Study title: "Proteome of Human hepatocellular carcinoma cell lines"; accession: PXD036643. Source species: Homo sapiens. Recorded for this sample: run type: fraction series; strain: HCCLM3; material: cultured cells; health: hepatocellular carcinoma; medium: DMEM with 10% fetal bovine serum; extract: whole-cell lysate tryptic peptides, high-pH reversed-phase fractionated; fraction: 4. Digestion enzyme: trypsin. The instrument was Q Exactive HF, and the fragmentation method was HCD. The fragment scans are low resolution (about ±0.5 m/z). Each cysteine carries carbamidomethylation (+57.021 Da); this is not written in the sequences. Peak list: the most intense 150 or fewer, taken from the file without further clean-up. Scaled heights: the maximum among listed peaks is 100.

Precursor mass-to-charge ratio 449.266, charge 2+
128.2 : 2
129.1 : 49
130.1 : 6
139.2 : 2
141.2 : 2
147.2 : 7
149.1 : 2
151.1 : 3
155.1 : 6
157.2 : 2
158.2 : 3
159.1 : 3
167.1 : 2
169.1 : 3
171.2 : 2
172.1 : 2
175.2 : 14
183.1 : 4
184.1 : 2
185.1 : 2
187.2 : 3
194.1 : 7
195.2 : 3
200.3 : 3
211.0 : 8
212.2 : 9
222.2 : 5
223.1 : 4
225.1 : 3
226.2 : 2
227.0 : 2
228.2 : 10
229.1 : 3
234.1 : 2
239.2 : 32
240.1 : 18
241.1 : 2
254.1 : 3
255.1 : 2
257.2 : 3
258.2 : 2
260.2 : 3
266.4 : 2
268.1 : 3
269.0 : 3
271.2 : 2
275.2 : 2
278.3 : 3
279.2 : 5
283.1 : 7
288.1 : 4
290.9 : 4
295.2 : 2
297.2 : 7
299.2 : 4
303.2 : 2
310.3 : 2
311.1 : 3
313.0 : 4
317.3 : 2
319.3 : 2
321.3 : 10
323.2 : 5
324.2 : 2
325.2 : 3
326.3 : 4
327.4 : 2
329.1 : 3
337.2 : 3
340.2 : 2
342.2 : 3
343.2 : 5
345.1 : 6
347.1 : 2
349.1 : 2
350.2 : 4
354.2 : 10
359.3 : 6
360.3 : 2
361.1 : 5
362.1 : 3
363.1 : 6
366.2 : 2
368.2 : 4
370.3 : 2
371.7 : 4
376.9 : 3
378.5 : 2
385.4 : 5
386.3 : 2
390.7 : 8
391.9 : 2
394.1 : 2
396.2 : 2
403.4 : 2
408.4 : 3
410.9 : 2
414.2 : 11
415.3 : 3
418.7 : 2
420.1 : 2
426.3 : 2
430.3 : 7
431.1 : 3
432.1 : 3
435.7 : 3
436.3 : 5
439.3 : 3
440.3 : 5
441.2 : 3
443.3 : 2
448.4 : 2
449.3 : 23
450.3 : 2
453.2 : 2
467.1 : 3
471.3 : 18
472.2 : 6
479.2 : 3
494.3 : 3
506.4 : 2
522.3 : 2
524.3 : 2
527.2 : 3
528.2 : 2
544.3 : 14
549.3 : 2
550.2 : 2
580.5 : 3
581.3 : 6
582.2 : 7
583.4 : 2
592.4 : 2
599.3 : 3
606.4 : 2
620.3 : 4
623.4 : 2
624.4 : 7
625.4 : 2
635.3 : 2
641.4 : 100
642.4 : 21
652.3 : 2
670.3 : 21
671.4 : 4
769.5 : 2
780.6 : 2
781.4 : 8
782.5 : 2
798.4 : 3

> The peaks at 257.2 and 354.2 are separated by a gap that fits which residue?
The step is 97.0; proline (P) has residue mass 97.1 and matches it.

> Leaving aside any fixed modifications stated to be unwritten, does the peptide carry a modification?
No, nothing to report.

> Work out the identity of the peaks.
175.2	y1 +R
288.1	y2 +I
359.3	y3 +A
430.3	y4 +A
544.3	y5 +N
641.4	y6 +P
321.3	y6 2+
769.5	y7 +K
257.2	b2 +QK
354.2	b3 +P
239.2	b2-H2O
337.2	b3-NH3
326.3	a3
431.1	y4 isotope
642.4	y6 isotope

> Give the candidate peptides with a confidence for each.
QKPNAAIR, firm, 99%